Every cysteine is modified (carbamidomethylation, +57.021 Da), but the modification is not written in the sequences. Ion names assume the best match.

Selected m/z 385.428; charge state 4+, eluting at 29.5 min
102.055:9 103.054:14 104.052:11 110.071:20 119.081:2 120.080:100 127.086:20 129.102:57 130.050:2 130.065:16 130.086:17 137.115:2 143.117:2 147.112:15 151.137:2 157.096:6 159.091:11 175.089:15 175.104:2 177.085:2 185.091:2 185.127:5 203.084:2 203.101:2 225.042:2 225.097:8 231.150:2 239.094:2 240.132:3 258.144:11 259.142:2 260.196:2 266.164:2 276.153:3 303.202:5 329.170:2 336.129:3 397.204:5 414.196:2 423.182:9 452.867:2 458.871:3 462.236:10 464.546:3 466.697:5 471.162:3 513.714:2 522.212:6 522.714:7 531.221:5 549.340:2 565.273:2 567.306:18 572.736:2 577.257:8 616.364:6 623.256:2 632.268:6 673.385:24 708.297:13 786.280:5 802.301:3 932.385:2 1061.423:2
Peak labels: 147.112 -> y1 | 276.153 -> y2 | 462.236 -> y3 | 577.257 -> y4 | 708.297 -> y5 | 423.182 -> y6^2 | 932.385 -> y7 | 466.697 -> y7^2 | 1061.423 -> y8 | 531.221 -> y8^2 | 464.546 -> y11^3 | 632.268 -> b10^2 | 129.102 -> y1-H2O | 130.086 -> y1-NH3 | 258.144 -> y2-H2O | 130.065 -> y2-NH3^2 | 522.212 -> y8-H2O^2 | 522.714 -> y8-NH3^2 | 572.736 -> y9-H2O^2 | 623.256 -> y10-H2O^2 | 259.142 -> b2-NH3 | 185.091 -> int(TT-H2O) | 203.101 -> int(TT) | 225.097 -> int(SH) | 471.162 -> int(SHMD) | 102.055 -> immonium E | 104.052 -> immonium M | 110.071 -> immonium H | 120.080 -> immonium F | 159.091 -> immonium W
Top hit: FKTTESHMDWEK (99%)
Modifications: none
Monoisotopic mass: 1537.6871 Da
Share of listed intensity explained: 68%
Species: Homo sapiens
Measured neutral mass: 1537.683 Da
Stretches of unproven order: K2-T4

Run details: Origin (species): Homo sapiens. The sample: extract: whole proteome; method: triplex SILAC (light/medium/heavy), basic reversed-phase fractionation, Q Exactive; silac mix: light lenalidomide 1 uM, medium lenalidomide 10 uM, heavy DMSO; fraction: 18. The protein sample was treated with trypsin for digestion. Fragmentation | HCD.